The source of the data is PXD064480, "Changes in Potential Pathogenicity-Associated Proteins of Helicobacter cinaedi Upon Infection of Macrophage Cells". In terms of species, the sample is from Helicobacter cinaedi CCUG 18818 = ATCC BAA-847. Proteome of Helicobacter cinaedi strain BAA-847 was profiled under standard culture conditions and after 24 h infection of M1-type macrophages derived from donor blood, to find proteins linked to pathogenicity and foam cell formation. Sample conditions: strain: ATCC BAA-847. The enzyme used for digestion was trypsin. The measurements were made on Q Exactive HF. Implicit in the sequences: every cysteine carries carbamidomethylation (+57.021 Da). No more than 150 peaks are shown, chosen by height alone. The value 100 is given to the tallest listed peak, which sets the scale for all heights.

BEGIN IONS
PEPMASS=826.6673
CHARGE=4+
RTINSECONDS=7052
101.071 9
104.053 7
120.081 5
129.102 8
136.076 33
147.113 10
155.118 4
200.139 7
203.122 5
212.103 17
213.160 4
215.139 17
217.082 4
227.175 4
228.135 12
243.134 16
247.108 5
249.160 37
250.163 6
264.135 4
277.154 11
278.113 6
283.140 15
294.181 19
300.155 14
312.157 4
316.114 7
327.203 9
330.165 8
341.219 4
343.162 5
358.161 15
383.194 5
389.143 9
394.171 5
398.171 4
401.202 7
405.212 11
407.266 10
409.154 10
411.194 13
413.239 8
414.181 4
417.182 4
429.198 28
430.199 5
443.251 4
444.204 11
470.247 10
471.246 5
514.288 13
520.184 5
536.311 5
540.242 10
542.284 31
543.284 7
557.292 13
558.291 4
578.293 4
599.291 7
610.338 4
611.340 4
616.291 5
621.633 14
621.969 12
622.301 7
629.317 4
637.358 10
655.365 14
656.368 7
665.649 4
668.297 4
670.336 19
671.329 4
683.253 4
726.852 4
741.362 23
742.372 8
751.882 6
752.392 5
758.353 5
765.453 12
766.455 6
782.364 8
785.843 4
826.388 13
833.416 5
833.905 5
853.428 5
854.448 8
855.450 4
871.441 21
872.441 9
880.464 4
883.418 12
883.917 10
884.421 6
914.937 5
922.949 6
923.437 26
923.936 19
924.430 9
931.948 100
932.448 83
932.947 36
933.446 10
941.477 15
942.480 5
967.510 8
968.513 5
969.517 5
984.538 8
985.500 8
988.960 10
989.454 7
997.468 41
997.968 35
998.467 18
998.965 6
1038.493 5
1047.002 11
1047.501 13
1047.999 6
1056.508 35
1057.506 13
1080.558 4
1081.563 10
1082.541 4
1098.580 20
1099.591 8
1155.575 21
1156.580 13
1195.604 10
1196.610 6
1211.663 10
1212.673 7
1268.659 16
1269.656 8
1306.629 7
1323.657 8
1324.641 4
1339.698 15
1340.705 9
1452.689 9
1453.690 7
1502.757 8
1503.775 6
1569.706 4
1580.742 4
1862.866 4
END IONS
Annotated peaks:
| m/z | ion |
|---|---|
| 147.113 | y1 +K |
| 294.181 | y2 +F |
| 407.266 | y3 +L |
| 536.311 | y4 +E |
| 637.358 | y5 +T |
| 765.453 | y6 +K |
| 967.510 | y8 +SD |
| 1081.563 | y9 +N |
| 1195.604 | y10 +N |
| 1323.657 | y11 +Q |
| 1452.689 | y12 +E |
| 726.852 | y12(2+) |
| 1580.742 | y13 +Q |
| 883.418 | y15(2+) +NA |
| 1862.866 | y16 +P |
| 931.948 | y16(2+) |
| 621.633 | y16(3+) |
| 997.468 | y17(2+) +M |
| 1047.002 | y18(2+) +V |
| 243.134 | b2 +LE |
| 358.161 | b3 +D |
| 429.198 | b4 +A |
| 542.284 | b5 +I |
| 655.365 | b6 +I |
| 871.441 | b8 +TD |
| 984.538 | b9 +I |
| 1098.580 | b10 +N |
| 1211.663 | b11 +L |
| 129.102 | y1-18 |
| 277.154 | y2-17 |
| 1306.629 | y11-17 |
| 782.364 | y13-17(2+) |
| 922.949 | y16-18(2+) |
| 923.437 | y16-17(2+) |
| 988.960 | y17-17(2+) |
| 1038.493 | y18-17(2+) |
| 853.428 | b8-18 |
| 1080.558 | b10-18 |
| 215.139 | a2 |
| 330.165 | a3 |
| 401.202 | a4 |
| 514.288 | a5 |
| 200.139 | internal IN-28 |
| 212.103 | internal PN |
| 213.160 | internal LV |
| 217.082 | internal TD |
| 227.175 | internal II |
| 228.135 | internal IN |
| 283.140 | internal PNA |
| 300.155 | internal DAI |
| 316.114 | internal EDA |
| 327.203 | internal NLV |
| 341.219 | internal INL |
| 343.162 | internal DIN |
| 413.239 | internal DAII |
| 414.181 | internal MPNA |
| 443.251 | internal IITD |
| 540.242 | internal PNAQE |
| 668.297 | internal PNAQEQ |
| 101.071 | immonium Q |
| 104.053 | immonium M |
| 120.081 | immonium F |
| 430.199 | b4+i |
| 543.284 | b5+i |
| 621.969 | y16(3+)+i |
| 622.301 | y16(3+)+2i |
| 656.368 | b6+i |
| 766.455 | y6+i |
| 872.441 | b8+i |
| 883.917 | y15(2+)+i |
| 884.421 | y15(2+)+2i |
| 923.936 | y16-17(2+)+i |
| 924.430 | y16-17(2+)+2i |
| 932.448 | y16(2+)+i |
| 932.947 | y16(2+)+2i |
| 933.446 | y16(2+)+3i |
| 968.513 | y8+i |
| 969.517 | y8+2i |
| 989.454 | y17-17(2+)+i |
| 997.968 | y17(2+)+i |
| 998.467 | y17(2+)+2i |
| 998.965 | y17(2+)+3i |
| 1047.501 | y18(2+)+i |
| 1047.999 | y18(2+)+2i |
| 1099.591 | b10+i |
| 1196.610 | y10+i |
| 1212.673 | b11+i |
| 1453.690 | y12+i |
Possible peptides:
1) LEDAIITDINLVMPNAQEQNNSDKTELFK, probability 0.99
Mods: none
Theoretical neutral mass: 3302.6340 Da
Intensity explained: 67%
Bonds covered: 24 of 28
Organism: Helicobacter cinaedi
Observed mass: 3302.640 Da